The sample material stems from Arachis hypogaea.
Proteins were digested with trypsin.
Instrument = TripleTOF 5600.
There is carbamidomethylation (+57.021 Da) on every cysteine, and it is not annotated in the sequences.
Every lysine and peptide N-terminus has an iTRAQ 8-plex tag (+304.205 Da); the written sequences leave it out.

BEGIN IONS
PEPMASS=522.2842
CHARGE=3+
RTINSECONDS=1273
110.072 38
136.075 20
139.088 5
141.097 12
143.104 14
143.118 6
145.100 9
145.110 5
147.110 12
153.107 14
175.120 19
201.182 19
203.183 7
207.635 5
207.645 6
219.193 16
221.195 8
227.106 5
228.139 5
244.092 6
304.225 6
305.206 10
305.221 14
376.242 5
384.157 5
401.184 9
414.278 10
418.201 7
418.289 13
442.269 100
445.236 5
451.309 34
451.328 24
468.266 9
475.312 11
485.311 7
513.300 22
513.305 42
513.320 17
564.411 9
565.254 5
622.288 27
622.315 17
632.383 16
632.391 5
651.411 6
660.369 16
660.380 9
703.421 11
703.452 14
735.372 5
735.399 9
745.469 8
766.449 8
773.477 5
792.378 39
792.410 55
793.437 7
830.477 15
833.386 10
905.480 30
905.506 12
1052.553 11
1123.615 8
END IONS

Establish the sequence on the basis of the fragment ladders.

At charge 3+, a precursor m/z of 522.2842 gives a neutral mass of 1563.831 Da.

We read the y series from the C-terminus, starting from water plus a proton (19.018):
y1 175.120: +156.102 = R
y3 418.201: +243.081 = a gap, perhaps D + Q, or E + N, or G + W
y4 565.254: +147.053 = F
y5 622.288: +57.034 = G
y6 735.372: +113.084 = L/I
y7 792.410: +57.038 = G
y8 905.480: +113.070 = L/I
y9 1052.553: +147.073 = F
Gap between the last y ion and the whole peptide (MH+): 512.29 = a gap, perhaps A + H, after taking off the terminal +304.21

b ions: N-terminus first, starting mass one proton (1.007):
b1 442.269: +441.262 = H with the terminal +304.21
b2 513.305: +71.036 = A
b3 660.380: +147.075 = F
b4 773.477: +113.097 = L/I

Sequence with mass gaps: HAFLGLGF[243.081]R. Each L may be isoleucine.

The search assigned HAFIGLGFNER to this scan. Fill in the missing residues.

NE weighs 243.086, for the gap of 243.081.
Calculated mass 1563.846 Da; observed 1563.831 Da.

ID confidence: 0.99
Peak annotations: 110.072 is H immonium; 175.120 is y1; 244.092 is internal NE; 305.206 is whole tag; 401.184 is y3-NH3; 414.278 is a1; 418.201 is y3; 442.269 is b1; 485.311 is a2; 513.305 is b2; 565.254 is y4; 622.288 is y5; 632.383 is a3; 660.380 is b3; 735.372 is y6; 745.469 is a4; 773.477 is b4; 792.410 is y7; 830.477 is b5; 905.480 is y8; 1052.553 is y9; 1123.615 is y10